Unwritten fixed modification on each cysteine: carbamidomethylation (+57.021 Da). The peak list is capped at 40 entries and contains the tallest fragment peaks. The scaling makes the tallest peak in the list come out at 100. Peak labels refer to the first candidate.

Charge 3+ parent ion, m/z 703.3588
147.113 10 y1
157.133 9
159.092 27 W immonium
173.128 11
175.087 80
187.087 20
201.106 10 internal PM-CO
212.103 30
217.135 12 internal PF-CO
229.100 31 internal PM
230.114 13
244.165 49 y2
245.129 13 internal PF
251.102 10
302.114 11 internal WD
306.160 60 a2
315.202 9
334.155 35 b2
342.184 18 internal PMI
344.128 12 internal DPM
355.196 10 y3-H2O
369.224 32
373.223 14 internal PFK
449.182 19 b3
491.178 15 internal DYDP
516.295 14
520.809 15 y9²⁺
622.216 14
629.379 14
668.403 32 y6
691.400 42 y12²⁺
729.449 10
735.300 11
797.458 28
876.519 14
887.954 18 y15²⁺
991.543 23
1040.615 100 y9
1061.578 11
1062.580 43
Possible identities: {"FWDYDPMIPFKPVVEPK": "fairly confident"}
PTMs: none
Formula: C104H146N20O25S
Calculated monoisotopic mass: 2107.0489 Da
Precursor mass error: +2.7 ppm
Backbone bonds with an ion: 7 of 16
Protein match: Carboxylic ester hydrolase (PSYICH_LOCUS3523, A0A9P0CM68)

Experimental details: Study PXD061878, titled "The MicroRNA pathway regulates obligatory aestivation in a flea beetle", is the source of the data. Sample organism: Psylliodes chrysocephalus. Conditions of this sample: material: whole body, adult females (pool of 4). Digestion of the proteins employed trypsin. Precursors were fragmented using HCD; instrument: Q Exactive.